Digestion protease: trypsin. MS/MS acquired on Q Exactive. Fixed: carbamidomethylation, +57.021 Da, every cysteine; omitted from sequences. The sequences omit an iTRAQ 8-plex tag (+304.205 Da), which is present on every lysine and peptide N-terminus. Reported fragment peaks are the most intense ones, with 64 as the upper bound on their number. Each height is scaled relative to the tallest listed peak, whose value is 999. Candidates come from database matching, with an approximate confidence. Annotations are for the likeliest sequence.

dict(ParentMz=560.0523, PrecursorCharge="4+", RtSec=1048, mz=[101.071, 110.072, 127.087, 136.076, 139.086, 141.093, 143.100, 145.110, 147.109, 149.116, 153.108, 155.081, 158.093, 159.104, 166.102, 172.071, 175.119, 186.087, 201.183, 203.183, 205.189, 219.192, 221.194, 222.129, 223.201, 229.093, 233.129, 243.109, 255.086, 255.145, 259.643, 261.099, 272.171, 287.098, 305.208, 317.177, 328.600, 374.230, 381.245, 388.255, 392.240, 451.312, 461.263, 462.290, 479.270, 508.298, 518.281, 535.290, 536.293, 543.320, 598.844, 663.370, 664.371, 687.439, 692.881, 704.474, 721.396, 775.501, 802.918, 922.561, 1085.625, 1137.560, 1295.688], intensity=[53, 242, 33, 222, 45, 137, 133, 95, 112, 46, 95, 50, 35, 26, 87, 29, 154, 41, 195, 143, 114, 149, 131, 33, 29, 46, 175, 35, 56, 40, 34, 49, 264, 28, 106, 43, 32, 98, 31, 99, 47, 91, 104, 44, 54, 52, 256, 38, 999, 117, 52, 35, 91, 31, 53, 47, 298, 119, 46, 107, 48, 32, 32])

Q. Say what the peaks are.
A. imm. Q 101.071, int GP-CO 127.087, imm. Y 136.076, int GP 155.081, y(1)-NH3 158.093, int GGG 172.071, y(1) 175.119, int GQ 186.087, int GGGG 229.093, int GGQ 243.109, y(2)-NH3 255.145, y(2) 272.171, whole tag 305.208, y(4)(2+) 388.255, b(1) 392.240, b(2)-H2O 461.263, b(2) 479.270, a(3) 508.298, b(3)-H2O 518.281, b(3) 536.293, y(6)(2+) 543.320, y(7)-NH3(2+) 598.844, y(9)(2+) 664.371, y(3)-NH3 687.439, y(10)(2+) 692.881, y(3) 704.474, y(11)(2+) 721.396, y(4) 775.501, y(12)(2+) 802.918, y(5) 922.561, y(6) 1085.625

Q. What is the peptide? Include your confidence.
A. SSGPYGGGGQYFAKPR - 0.99